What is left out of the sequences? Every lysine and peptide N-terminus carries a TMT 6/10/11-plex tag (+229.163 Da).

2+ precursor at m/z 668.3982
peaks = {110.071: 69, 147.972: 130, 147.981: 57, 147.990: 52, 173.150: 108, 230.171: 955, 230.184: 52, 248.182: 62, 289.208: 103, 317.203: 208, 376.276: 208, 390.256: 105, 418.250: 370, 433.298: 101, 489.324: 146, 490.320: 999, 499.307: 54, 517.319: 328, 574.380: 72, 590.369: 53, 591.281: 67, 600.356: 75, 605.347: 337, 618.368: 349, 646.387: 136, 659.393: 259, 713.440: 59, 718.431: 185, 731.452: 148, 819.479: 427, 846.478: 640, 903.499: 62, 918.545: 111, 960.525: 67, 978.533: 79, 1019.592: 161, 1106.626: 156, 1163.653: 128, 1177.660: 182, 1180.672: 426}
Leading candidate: STVTLDGGK, 99%
Modified residues: only the fixed ones
Calculated monoisotopic mass: 1334.7811 Da
Cleavages seen: 8 of 8
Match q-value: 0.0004
Measured neutral mass: 1334.782 Da
Order taken from the database: none
Identified fragments: 230.171 tag ion, 289.208 a1, 317.203 b1, 376.276 y1, 390.256 a2, 418.250 b2, 433.298 y2, 489.324 a3, 490.320 y3, 499.307 b3-18, 517.319 b3, 590.369 a4, 600.356 b4-18, 605.347 y4, 618.368 b4, 659.393 parent-18^2, 713.440 b5-18, 718.431 y5, 731.452 b5, 819.479 y6, 846.478 b6, 903.499 b7, 918.545 y7, 960.525 b8, 1019.592 y8

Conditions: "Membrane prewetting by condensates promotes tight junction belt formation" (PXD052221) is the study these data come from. The sample comes from Canis lupus familiaris. Recorded for this sample: strain: MDCK-II. For digestion, trypsin was used. Spectra from Orbitrap Fusion Lumos.